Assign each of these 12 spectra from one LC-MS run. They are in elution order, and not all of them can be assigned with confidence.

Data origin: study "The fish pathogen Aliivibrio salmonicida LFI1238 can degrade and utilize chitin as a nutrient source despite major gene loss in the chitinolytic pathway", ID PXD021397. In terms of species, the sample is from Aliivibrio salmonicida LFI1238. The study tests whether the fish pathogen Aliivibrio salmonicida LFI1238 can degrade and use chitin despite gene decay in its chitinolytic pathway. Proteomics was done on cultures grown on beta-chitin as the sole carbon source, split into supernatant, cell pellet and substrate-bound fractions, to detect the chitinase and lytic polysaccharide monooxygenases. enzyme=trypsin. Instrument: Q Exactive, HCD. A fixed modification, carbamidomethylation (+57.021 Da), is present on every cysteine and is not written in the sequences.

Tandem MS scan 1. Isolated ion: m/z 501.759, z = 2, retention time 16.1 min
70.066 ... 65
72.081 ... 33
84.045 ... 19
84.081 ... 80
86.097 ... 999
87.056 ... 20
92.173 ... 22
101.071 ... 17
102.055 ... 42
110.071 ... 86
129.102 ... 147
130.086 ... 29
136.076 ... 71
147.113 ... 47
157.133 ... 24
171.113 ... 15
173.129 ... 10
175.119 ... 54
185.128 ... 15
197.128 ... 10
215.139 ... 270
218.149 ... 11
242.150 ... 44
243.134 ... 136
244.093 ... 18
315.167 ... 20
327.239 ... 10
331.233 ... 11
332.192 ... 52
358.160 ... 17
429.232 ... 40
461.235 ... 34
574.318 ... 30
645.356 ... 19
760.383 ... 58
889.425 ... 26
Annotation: y1 +K 147.113 | y2 +A 218.149 | y3 +N 332.192 | y4 +E 461.235 | y5 +L 574.318 | y6 +A 645.356 | y7 +D 760.383 | y8 +E 889.425 | b2 +IE 243.134 | b3 +D 358.160 | y1-H2O 129.102 | y1-NH3 130.086 | y3-NH3 315.167 | a2 215.139 | int AL-CO 157.133 | int AL 185.128 | int EN 244.093 | imm(E-H2O) 84.045 | imm(K-NH3) 84.081 | imm(L/I) 86.097 | imm(N) 87.056 | imm(E) 102.055
Shortlist:
1. IEDALENAK (prob. 99%)
Chemical formula: C42H71N11O17 | Calculated mass: 1001.5029 Da | Intensity explained: 81% | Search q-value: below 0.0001 | Precursor neutral mass: 1001.503 Da

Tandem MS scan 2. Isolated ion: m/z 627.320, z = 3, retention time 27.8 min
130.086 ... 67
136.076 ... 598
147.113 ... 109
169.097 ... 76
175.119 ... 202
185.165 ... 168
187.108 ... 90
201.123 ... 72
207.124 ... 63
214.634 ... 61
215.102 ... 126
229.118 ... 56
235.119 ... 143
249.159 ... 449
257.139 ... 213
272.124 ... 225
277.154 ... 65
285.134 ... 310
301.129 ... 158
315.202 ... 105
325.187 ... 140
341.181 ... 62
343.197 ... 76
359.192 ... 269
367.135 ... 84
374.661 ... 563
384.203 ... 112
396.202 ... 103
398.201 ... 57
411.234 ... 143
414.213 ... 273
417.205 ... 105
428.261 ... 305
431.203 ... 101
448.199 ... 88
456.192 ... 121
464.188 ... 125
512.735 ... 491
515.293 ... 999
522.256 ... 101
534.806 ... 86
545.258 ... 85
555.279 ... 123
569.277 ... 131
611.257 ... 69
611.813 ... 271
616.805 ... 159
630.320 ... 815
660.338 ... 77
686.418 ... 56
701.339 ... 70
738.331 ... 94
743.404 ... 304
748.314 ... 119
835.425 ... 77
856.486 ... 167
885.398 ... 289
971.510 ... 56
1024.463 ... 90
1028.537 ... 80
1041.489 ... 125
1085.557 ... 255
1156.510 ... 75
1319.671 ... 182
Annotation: y1 +R 175.119 | y4 +PGV 428.261 | y4²⁺ 214.634 | y5 +S 515.293 | y6 +D 630.320 | y7 +I 743.404 | y8 +L 856.486 | y9 +D 971.510 | y10 +G 1028.537 | y11 +G 1085.557 | y12²⁺ +H 611.813 | y13 +P 1319.671 | y13²⁺ 660.338 | b2 +LY 277.154 | b3 +H 414.213 | b6²⁺ +FPH 398.201 | b9 +GGD 1024.463 | b9²⁺ 512.735 | b10²⁺ +L 569.277 | y4-NH3 411.234 | b3-H2O 396.202 | a2 249.159 | int DL-CO 201.123 | int PH-CO 207.124 | int DL 229.118 | int PH 235.119 | int HF-CO 257.139 | int HF 285.134 | int YH 301.129 | int SPGV 341.181 | int HGGD 367.135 | int YHF 448.199 | int PHGGD 464.188 | imm(Y) 136.076
Shortlist:
1. LYHFPHGGDLIDSPGVR (prob. 99%)
Chemical formula: C86H126N24O24 | Calculated mass: 1878.9377 Da | Intensity explained: 65% | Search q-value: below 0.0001 | Precursor neutral mass: 1878.938 Da
Another precursor seems to contribute: VDGVFTDYPDK, 2+, precursor 628.30. Ions: y1 147.113 | b2 215.102 | b3 272.124 | y3 359.192 | y4 522.256 | y6 738.331 | y7 885.398 | y9 1041.489 | y10 1156.510

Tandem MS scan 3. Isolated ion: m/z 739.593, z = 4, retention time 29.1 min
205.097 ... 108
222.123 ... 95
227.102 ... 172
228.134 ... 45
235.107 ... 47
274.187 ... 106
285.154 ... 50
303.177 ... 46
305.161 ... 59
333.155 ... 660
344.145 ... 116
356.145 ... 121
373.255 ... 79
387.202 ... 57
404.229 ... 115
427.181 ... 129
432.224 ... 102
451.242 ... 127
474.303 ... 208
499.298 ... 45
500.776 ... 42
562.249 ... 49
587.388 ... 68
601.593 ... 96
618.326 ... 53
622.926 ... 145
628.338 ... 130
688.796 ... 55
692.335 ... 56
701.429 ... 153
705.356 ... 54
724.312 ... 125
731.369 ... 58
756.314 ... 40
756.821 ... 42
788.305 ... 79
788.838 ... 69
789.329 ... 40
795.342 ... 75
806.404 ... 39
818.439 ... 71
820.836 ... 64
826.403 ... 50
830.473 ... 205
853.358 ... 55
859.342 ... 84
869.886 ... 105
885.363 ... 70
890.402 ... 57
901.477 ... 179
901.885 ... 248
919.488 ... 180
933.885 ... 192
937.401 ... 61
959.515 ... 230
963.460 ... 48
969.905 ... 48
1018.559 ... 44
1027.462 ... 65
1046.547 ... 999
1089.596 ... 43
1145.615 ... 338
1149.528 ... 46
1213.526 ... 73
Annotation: y2 +QR 303.177 | y5 +EM[Oxidation]I 692.335 | y12²⁺ 756.314 | y13²⁺ +E 820.836 | y14²⁺ +E 885.363 | y15²⁺ +P 933.885 | y15³⁺ 622.926 | b3 +VAG 228.134 | b6 +DKF 618.326 | b7 +S 705.356 | b8 +I 818.439 | b9 +T 919.488 | b10 +V 1018.559 | b11 +A 1089.596 | y4-CH4SO 499.298 | y5-CH4SO 628.338 | y7-CH4SO 890.402 | y8-CH4SO 1027.462 | y10-CH4SO 1213.526 | y12-CH4SO²⁺ 724.312 | y13-CH4SO²⁺ 788.838 | y14-CH4SO²⁺ 853.358 | y15-CH4SO²⁺ 901.885 | b9-H2O 901.477 | b9-H2O²⁺ 451.242 | b10-H2O²⁺ 500.776 | y12²⁺+i 756.821
Shortlist:
1. VAGDKFSITVAPEEAYGEHM[Oxidation]DEM[Oxidation]IQR (prob. 90%)
Chemical formula: C126H195N33O45S2 | Calculated mass: 2954.3426 Da | Intensity explained: 31% | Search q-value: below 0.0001 | Precursor neutral mass: 2954.343 Da
Another precursor seems to contribute: FGQVSEENITVVR, 2+, precursor 739.39. Ions: b2 205.097 | y2 274.187 | b3 333.155 | y3 373.255 | b4 432.224 | y4 474.303 | y5 587.388 | y6 701.429 | y7 830.473 | y8 959.515 | y9 1046.547 | y10 1145.615

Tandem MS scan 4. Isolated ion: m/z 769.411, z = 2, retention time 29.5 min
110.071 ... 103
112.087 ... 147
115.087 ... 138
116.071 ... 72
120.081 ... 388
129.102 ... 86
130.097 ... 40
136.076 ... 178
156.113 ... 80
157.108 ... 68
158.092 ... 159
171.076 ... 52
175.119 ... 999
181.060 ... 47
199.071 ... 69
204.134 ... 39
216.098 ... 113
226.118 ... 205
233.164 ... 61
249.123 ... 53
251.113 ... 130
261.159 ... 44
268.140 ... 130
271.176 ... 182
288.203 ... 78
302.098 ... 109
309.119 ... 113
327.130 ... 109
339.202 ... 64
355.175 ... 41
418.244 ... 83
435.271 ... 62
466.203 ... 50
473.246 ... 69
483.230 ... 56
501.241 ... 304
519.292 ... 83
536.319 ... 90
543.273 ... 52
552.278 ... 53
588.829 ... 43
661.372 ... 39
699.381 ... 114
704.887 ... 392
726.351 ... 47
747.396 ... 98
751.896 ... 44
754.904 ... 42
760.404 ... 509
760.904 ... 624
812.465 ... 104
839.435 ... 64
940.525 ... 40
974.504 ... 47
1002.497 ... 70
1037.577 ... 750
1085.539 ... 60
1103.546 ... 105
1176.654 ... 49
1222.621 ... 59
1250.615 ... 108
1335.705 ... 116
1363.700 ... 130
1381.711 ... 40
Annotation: y1 +R 175.119 | y2 +L 288.203 | y3 +F 435.271 | y4 +T 536.319 | y5 +Y 699.381 | y6 +L 812.465 | y7 +Q 940.525 | y8 +P 1037.577 | y8²⁺ 519.292 | y10²⁺ +QR 661.372 | y11²⁺ +S 704.887 | b4 501.241 | b6 +PQ 726.351 | b7 +L 839.435 | b8 +Y 1002.497 | b9 +T 1103.546 | b9²⁺ 552.278 | b10 +F 1250.615 | b11 +L 1363.700 | y1-H2O 157.108 | y1-NH3 158.092 | y2-NH3 271.176 | y3-NH3 418.244 | y9-NH3 1176.654 | y9-NH3²⁺ 588.829 | b2-H2O 199.071 | b3-H2O 327.130 | b4-H2O 483.230 | b9-H2O 1085.539 | b9-H2O²⁺ 543.273 | a4 473.246 | a8 974.504 | a10 1222.621 | a11 1335.705 | p-H2O²⁺ 760.404 | int SQ 216.098 | int PQ 226.118 | int FL-CO 233.164 | int TF 249.123 | int FL 261.159 | int PQL 339.202 | imm(R-NH3) 112.087 | imm(F) 120.081 | imm(Y) 136.076 | p-H2O²⁺+i 760.904
Shortlist:
1. ESQRPQLYTFLR (prob. 99%)
Chemical formula: C69H108N20O20 | Calculated mass: 1536.8049 Da | Intensity explained: 83% | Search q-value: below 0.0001 | Precursor neutral mass: 1536.807 Da

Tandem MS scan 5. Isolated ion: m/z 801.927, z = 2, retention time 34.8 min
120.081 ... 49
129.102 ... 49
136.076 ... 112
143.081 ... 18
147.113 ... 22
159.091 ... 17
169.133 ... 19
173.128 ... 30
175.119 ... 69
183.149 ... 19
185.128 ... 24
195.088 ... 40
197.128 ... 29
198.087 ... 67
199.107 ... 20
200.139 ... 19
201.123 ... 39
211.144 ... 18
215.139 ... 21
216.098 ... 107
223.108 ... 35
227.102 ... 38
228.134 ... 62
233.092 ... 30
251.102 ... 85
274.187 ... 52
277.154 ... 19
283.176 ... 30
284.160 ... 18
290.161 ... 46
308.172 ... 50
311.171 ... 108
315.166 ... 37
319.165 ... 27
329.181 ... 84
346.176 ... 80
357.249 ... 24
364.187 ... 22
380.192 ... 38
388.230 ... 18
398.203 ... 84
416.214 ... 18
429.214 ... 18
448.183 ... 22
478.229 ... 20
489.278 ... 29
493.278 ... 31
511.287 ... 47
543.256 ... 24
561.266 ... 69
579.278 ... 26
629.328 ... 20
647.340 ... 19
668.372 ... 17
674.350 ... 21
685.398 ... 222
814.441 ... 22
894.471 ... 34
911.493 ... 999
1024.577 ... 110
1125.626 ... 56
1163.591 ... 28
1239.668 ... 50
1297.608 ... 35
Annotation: y1 +R 175.119 | y2 +V 274.187 | y3 +N 388.230 | y4 +T 489.278 | y6 +PV 685.398 | y7 +E 814.441 | y8 +P 911.493 | y9 +L 1024.577 | y10 +T 1125.626 | y11 +N 1239.668 | b2 +YS 251.102 | b3 +I 364.187 | b4 +N 478.229 | b5 +T 579.278 | y6-NH3 668.372 | y8-NH3 894.471 | b2-H2O 233.092 | b3-H2O 346.176 | b5-H2O 561.266 | b6-H2O 674.350 | a2 223.108 | int PV-CO 169.133 | int SI-CO 173.128 | int LP-CO 183.149 | int PV 197.128 | int NT-H2O 198.087 | int PE-CO 199.107 | int IN-CO 200.139 | int SI 201.123 | int LP 211.144 | int TL 215.139 | int NT 216.098 | int PE 227.102 | int IN 228.134 | int INT-H2O 311.171 | int SIN 315.166 | int INT 329.181 | int SINT 416.214 | int PVTNV 511.287 | imm(Y) 136.076
Shortlist:
1. YSINTLPEPVTNVR (prob. 99%)
Chemical formula: C71H115N19O23 | Calculated mass: 1601.8413 Da | Intensity explained: 80% | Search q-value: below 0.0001 | Precursor neutral mass: 1601.839 Da

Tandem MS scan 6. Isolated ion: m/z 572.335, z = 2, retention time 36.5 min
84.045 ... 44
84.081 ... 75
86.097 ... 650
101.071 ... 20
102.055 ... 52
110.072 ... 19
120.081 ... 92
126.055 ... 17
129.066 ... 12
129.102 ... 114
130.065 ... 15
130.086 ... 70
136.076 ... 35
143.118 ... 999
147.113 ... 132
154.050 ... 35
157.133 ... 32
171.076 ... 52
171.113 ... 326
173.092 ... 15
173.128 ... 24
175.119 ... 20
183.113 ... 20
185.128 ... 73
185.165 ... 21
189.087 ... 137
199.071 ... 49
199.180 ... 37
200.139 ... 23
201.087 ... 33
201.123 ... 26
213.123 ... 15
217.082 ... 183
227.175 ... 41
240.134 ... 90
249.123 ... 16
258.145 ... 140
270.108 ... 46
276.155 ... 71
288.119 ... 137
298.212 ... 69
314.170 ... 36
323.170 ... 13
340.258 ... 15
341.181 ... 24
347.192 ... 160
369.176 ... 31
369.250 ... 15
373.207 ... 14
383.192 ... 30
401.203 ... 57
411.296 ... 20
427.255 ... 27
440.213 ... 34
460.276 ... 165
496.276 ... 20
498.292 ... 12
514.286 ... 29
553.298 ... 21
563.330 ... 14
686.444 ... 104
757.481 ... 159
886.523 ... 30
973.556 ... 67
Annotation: y1 +K 147.113 | y2 +E 276.155 | y3 +A 347.192 | y4 +L 460.276 | y6 +LI 686.444 | y7 +A 757.481 | y8 +E 886.523 | y9 +S 973.556 | b2 +GL 171.113 | b3 +S 258.145 | y1-H2O 129.102 | y1-NH3 130.086 | b3-H2O 240.134 | b4-H2O 369.176 | b5-H2O 440.213 | b6-H2O 553.298 | a2 143.118 | p-H2O²⁺ 563.330 | int AL-CO 157.133 | int EA-CO 173.092 | int LS-CO 173.128 | int LS-H2O 183.113 | int AL 185.128 | int SE-CO 189.087 | int SE-H2O 199.071 | int LI-CO 199.180 | int EA 201.087 | int LS 201.123 | int SE 217.082 | int LI 227.175 | int SEA-H2O 270.108 | int SEA 288.119 | int ALI 298.212 | int EAL 314.170 | int LIL 340.258 | int LSEA 401.203 | int ALIL 411.296 | int EALI 427.255 | imm(E-H2O) 84.045 | imm(K-NH3) 84.081 | imm(L/I) 86.097 | imm(E) 102.055
Shortlist:
1. GLSEALILAEK (prob. 70%)
2. GLSEALLLAEK (prob. 30%)
Precursor neutral mass: 1142.655 Da

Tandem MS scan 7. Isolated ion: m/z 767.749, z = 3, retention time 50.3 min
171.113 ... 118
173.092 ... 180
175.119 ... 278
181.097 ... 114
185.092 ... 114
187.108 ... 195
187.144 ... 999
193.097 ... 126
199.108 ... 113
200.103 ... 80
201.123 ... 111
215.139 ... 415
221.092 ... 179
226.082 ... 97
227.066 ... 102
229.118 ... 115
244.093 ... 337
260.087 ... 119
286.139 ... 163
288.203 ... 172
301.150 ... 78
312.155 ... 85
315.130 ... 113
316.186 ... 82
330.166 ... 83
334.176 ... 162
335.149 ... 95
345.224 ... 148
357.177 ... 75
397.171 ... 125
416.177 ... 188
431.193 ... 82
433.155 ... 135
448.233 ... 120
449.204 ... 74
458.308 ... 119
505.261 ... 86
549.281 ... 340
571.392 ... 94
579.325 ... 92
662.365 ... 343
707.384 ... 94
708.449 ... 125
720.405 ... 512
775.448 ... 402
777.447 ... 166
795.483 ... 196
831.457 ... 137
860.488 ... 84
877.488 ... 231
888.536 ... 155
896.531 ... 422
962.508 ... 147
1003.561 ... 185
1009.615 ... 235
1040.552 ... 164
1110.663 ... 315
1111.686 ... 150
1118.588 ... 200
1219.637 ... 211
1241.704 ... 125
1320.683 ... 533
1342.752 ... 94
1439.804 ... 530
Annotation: y1 +R 175.119 | y3 +AV 345.224 | y4 +I 458.308 | y5 +L 571.392 | y6 +H 708.449 | y7 +S 795.483 | y8 +T 896.531 | y9 +L 1009.615 | y10 +T 1110.663 | y11 +M 1241.704 | y12 +T 1342.752 | y13 +P 1439.804 | y13²⁺ 720.405 | b2 +TA 173.092 | b3 +Q 301.150 | b4 +D 416.177 | int DLG 286.139 | int AQD 315.130 | int TLT 316.186 | int LGY 334.176 | int QDL 357.177 | int PTMT 431.193 | int DLGY 449.204
Shortlist:
1. TAQDLGYLPTMTLTSHLIAVR (prob. 99%)
Chemical formula: C102H169N27O31S | Calculated mass: 2300.2199 Da | Intensity explained: 36% | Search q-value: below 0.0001 | Precursor neutral mass: 2300.225 Da

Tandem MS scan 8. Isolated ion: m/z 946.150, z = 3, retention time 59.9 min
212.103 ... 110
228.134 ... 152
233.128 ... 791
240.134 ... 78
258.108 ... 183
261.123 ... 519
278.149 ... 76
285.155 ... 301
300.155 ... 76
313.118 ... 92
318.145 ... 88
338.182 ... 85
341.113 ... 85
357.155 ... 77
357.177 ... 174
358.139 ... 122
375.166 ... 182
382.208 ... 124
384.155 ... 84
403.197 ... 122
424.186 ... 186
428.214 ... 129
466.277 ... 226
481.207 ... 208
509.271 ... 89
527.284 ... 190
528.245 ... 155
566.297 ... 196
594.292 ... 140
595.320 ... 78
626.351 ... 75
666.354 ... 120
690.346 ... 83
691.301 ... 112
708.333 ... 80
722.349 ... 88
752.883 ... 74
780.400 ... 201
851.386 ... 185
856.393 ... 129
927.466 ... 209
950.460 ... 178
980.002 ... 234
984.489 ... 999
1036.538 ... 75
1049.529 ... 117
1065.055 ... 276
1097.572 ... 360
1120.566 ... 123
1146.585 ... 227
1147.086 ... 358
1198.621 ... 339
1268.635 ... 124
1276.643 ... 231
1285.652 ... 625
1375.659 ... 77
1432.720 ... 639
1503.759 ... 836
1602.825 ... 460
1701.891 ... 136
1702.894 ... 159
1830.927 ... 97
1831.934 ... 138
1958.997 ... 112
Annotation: y3 +YRK 466.277 | y4 +E 595.320 | y5 +A 666.354 | y6 +N 780.400 | y7 +F 927.466 | y8 +G 984.489 | y9 +I 1097.572 | y10 +T 1198.621 | y11 +S 1285.652 | y12 +F 1432.720 | y13 +A 1503.759 | y14 +V 1602.825 | y15 +V 1701.891 | y16 +E 1830.927 | y18 +GA 1958.997 | y18²⁺ 980.002 | y19²⁺ +L 1036.538 | y20²⁺ +G 1065.055 | y21²⁺ +Y 1146.585 | y23²⁺ +PY 1276.643 | b3 +GLN 285.155 | b4 +P 382.208 | b6 +YY 708.333 | y11-NH3 1268.635 | b5-NH3 528.245 | b6-NH3 691.301 | int NP 212.103 | int LN 228.134 | int PY-CO 233.128 | int GAE 258.108 | int PY 261.123 | int AEV 300.155 | int GAEV 357.177 | int NPY 375.166 | int YYG 384.155 | int PYY 424.186 | int PYYG 481.207 | int PYYGL 594.292 | y21²⁺+i 1147.086 | y15+i 1702.894 | y16+i 1831.934
Shortlist:
1. GLNPYYGLGAEVVAFSTIGFNAEYRK (prob. 99%)
Chemical formula: C132H194N32O38 | Calculated mass: 2835.4232 Da | Intensity explained: 81% | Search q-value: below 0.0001 | Precursor neutral mass: 2835.428 Da

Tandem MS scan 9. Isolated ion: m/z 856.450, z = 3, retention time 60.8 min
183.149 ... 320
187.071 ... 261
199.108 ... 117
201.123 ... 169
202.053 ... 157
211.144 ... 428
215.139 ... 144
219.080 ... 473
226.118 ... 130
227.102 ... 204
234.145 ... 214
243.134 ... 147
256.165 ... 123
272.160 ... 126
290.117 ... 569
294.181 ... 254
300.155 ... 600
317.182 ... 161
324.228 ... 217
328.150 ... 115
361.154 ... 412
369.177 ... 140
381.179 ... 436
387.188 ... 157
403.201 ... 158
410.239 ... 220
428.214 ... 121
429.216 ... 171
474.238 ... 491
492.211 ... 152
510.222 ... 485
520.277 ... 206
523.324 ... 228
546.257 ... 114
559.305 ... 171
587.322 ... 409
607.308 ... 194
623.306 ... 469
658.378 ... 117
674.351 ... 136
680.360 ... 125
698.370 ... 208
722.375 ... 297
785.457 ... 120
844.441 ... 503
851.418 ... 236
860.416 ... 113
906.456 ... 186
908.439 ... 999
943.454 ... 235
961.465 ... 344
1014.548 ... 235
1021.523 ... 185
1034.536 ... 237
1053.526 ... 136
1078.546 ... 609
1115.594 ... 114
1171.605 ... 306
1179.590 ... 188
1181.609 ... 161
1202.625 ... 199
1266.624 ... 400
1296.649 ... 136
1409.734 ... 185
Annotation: y2 +FK 294.181 | y4 +PE 520.277 | y5 +S 607.308 | y8 +GLE 906.456 | y9 +F 1053.526 | y11 +DK 1296.649 | y12 +L 1409.734 | y18²⁺ 1034.536 | b3 +LGE 300.155 | a3 272.160
Shortlist:
1. LGELSPETAFILDKFGLESPEFK (prob. 85%)
Chemical formula: C120H183N25O37 | Calculated mass: 2566.3207 Da | Intensity explained: 14% | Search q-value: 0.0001 | Precursor neutral mass: 2566.328 Da

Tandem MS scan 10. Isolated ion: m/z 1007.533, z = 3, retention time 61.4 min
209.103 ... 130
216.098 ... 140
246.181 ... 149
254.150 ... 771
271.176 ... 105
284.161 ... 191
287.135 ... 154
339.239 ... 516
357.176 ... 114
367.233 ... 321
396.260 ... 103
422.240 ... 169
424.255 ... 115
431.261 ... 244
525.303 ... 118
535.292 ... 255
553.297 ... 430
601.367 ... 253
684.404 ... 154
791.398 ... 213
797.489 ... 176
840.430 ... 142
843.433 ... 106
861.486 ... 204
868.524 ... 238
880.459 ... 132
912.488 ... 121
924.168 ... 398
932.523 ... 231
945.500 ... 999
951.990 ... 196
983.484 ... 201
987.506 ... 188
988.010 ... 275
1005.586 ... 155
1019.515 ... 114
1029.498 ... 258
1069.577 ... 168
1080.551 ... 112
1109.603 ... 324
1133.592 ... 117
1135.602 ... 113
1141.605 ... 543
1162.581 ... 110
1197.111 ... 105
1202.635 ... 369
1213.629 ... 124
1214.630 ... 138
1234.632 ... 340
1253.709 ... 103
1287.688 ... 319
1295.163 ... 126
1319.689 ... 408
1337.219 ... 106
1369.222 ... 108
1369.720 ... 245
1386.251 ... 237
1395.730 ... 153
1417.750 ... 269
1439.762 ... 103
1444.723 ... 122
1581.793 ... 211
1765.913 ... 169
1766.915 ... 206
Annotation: y2 +VK 246.181 | y4 +NA 431.261 | y6 +GI 601.367 | y8 +LM[Oxidation] 861.486 | y9 +A 932.523 | y10 +H 1069.577 | y10²⁺ 535.292 | y12 +IA 1253.709 | y14 +AD 1439.762 | y17²⁺ +RLD 912.488 | y21²⁺ 1141.605 | y23²⁺ +GE 1234.632 | y25²⁺ +GL 1319.689 | y26²⁺ +V 1369.222 | y27²⁺ +P 1417.750 | y27³⁺ 945.500 | b3 +SVP 284.161 | b21²⁺ 1080.551 | y7-CH4SO 684.404 | y8-CH4SO 797.489 | y9-CH4SO 868.524 | y10-CH4SO 1005.586 | y21-CH4SO²⁺ 1109.603 | y22-H2O²⁺ 1197.111 | y23-CH4SO²⁺ 1202.635 | y25-CH4SO²⁺ 1287.688 | y26-CH4SO²⁺ 1337.219 | b5-H2O 422.240 | int PVG 254.150 | int GLGE 357.176 | int PVGL 367.233 | int PVGLG 424.255 | int PVGLGE 553.297 | y26²⁺+i 1369.720
Shortlist:
1. SVPVGLGEPVFDRLDADIAHALM[Oxidation]GINAVK (prob. 99%)
Chemical formula: C134H218N36O41S | Calculated mass: 3019.5801 Da | Intensity explained: 63% | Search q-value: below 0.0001 | Precursor neutral mass: 3019.577 Da

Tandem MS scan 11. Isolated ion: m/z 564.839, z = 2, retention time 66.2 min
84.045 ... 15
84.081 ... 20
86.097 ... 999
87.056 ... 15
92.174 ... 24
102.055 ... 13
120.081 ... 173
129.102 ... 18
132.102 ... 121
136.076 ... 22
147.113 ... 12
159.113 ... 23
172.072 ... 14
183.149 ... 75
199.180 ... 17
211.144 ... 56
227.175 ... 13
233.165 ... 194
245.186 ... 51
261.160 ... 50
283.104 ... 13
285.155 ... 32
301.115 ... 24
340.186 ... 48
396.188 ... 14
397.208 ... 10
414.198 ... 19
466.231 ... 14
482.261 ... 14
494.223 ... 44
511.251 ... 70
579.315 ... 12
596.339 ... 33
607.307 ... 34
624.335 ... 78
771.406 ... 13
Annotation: y1 +L 132.102 | y2 +L 245.186 | b2 +FI 261.160 | b7 771.406 | y2-H2O 227.175 | a2 233.165 | int GN 172.072 | int IP-CO 183.149 | int IP 211.144 | int EGN-H2O 283.104 | int GNL 285.155 | int EGN 301.115 | int PIE 340.186 | int PIEG 397.208 | int IEGN 414.198 | int PIEGN 511.251 | int PIEGNL 624.335 | imm(E-H2O) 84.045 | imm(L/I) 86.097 | imm(N) 87.056 | imm(E) 102.055 | imm(F) 120.081
Shortlist:
1. FIPIEGNLLL (prob. 90%)
Chemical formula: C55H89N11O14 | Calculated mass: 1127.6590 Da | Intensity explained: 87% | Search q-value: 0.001 | Precursor neutral mass: 1127.663 Da

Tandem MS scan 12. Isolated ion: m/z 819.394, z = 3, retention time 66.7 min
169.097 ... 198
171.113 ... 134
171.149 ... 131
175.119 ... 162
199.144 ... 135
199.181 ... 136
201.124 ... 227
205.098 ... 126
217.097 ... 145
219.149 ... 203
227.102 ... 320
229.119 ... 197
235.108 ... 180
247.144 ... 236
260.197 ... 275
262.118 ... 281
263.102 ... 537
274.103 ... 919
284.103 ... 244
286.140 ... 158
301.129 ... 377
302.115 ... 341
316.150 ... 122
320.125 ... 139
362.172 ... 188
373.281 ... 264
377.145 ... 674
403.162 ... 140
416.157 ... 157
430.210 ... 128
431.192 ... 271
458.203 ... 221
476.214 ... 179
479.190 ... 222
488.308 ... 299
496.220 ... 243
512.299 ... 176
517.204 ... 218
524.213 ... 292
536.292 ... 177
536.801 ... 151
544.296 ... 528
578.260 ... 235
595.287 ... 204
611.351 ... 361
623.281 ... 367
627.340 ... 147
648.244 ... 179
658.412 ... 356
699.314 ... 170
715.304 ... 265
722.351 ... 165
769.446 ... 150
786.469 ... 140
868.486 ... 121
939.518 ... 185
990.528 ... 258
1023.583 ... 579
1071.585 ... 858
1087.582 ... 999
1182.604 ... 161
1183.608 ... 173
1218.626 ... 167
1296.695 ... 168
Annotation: y2 +LK 260.197 | y3 +L 373.281 | y4 +D 488.308 | y6 +GI 658.412 | y7 +Q 786.469 | y9 +GM[Oxidation] 990.528 | y10 +P 1087.582 | y10²⁺ 544.296 | y11 +M 1218.626 | b3 +GGF 262.118 | b4 +D 377.145 | b5 +F 524.213 | b6 +V 623.281 | b7 +V 722.351 | y7-NH3 769.446 | y10-CH4SO 1023.583 | y10-CH4SO²⁺ 512.299 | a5 496.220 | a6 595.287 | int GID 286.140 | int PGM[Oxidation] 302.115 | int VTD 316.150 | int GFD 320.125 | int DFV 362.172 | int TDW 403.162 | int DWN 416.157 | int TDWN 517.204
Shortlist:
1. GGFDFVVTDWNMPGM[Oxidation]QGIDLLK (prob. 98%)
Chemical formula: C111H166N26O33S2 | Calculated mass: 2455.1552 Da | Intensity explained: 47% | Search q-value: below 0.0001 | Precursor neutral mass: 2455.160 Da